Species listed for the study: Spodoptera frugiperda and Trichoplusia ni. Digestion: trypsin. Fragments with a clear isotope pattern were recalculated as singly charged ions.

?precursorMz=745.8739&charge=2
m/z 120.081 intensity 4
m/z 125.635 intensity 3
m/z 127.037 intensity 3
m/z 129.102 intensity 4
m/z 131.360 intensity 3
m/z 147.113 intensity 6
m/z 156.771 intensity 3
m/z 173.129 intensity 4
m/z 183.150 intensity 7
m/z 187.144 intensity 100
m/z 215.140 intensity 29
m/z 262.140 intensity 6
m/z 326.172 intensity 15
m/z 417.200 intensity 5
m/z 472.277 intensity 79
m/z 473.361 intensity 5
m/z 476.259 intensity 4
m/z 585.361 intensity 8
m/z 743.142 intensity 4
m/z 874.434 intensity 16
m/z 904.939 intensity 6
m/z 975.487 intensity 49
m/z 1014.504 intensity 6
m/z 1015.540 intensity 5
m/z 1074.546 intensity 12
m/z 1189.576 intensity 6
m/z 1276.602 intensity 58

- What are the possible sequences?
  TLSDVTEC(cam)LPLDK - very strong, 99%

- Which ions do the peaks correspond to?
  187.144 is a2, 472.277 is y4, 1276.602 is y11, 975.487 is y8, 215.140 is b2, 874.434 is y7, 326.172 is internal-PLD, 1074.546 is y9, 585.361 is y5, 262.140 is y2, 147.113 is y1, 1189.576 is y10, 417.200 is b4, 129.102 is y1-H2O

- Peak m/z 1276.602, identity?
  The peak at m/z 1276.602 is the ion y11, which here means the last 11 residues (SDVTECLPLDK), charge 1+.